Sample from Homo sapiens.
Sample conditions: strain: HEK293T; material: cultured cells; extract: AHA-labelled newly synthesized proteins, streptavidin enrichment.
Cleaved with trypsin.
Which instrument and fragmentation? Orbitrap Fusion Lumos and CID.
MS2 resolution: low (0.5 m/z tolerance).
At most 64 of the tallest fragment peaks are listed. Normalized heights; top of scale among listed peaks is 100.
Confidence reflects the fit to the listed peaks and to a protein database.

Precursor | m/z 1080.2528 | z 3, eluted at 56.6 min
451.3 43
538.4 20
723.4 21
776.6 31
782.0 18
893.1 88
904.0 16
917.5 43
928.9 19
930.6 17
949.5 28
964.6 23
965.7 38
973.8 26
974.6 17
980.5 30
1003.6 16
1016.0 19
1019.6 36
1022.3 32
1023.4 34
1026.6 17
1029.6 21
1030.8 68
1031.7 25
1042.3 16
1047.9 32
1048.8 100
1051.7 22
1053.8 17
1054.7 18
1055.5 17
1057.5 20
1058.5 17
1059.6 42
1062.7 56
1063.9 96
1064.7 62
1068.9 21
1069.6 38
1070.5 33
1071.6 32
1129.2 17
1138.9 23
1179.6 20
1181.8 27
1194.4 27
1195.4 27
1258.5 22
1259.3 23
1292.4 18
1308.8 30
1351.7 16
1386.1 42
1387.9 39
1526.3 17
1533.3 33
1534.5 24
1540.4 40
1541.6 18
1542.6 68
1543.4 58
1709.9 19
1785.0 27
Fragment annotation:
mz,ion
451.3,y1 +K[TMTpro]
538.4,y2 +S
723.4,y4 +GQ
964.6,y6 +LQ
1179.6,y8 +SQ
904.0,y14^2
1029.6,y16^2 +HN
1181.8,b8
917.5,b14^2
973.8,b15^2 +L
1030.8,b16^2 +L
1258.5,b20^2
1129.2,b18-18^2
Candidate: [TMTpro]-SQGLSQLYHNQSQ[Deamidated]GLLSQLQGQSK[TMTpro]
Match confidence: unlikely
Other candidates: [TMTpro]-SQGLSQLYHN[Deamidated]QSQGLLSQLQGQSK[TMTpro] - unlikely; [TMTpro]-SQGLSQLYHNQ[Deamidated]SQGLLSQLQGQSK[TMTpro] - unlikely; [TMTpro]-SQGLSQ[Deamidated]LYHNQSQGLLSQLQGQSK[TMTpro] - unlikely
Neutral mass: 3237.737 Da